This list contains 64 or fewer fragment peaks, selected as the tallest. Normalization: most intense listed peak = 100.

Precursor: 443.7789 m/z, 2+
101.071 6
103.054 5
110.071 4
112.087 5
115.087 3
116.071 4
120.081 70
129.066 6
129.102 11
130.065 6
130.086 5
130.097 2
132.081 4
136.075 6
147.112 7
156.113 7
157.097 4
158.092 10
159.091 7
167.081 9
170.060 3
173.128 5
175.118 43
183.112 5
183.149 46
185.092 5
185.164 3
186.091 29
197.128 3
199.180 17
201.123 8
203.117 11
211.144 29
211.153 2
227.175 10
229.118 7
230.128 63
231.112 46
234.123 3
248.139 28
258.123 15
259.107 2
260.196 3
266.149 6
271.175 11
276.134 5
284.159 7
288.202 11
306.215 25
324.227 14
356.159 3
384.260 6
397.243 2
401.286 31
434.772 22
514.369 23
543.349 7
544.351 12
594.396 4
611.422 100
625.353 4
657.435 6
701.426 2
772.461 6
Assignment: QFPILIR (0.95)
Elemental formula: C43H71N11O9
Matched intensity: 61%
Cleavages seen: 5 of 6
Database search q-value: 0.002
Protein match: NADH dehydrogenase [ubiquinone] 1 alpha subcomplex subunit 2 (Bm6962, A0A0J9XKE0)
Protein positions: 49-55
Organism: Brugia malayi
Observed mass: 885.543 Da
Residues whose order the peaks leave open: Q1-F2
Peak annotations: [(611.42, "y5"), (120.08, "F immonium"), (183.15, "internal PI-CO"), (175.12, "y1"), (401.29, "y3"), (211.14, "internal PI"), (248.14, "a2"), (306.22, "y5 2+"), (514.37, "y4"), (434.77, "precursor-H2O 2+"), (199.18, "internal IL-CO"), (258.12, "b2-H2O"), (324.23, "internal PIL"), (271.18, "y2-NH3"), (288.20, "y2"), (227.18, "internal IL"), (158.09, "y1-NH3"), (101.07, "a1"), (384.26, "y3-NH3"), (276.13, "b2"), (112.09, "R-NH3 immonium"), (594.40, "y5-NH3"), (356.16, "b3-NH3"), (259.11, "b2-NH3")]

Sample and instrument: The sample material stems from Brugia malayi. Sample conditions: material: microfilariae; time: microfilariae; treatment: PNGase F deglycosylation in 18O water; extract: total tryptic peptides (no enrichment). enzyme=trypsin. Fragmentation was carried out by HCD, with Q Exactive as the instrument.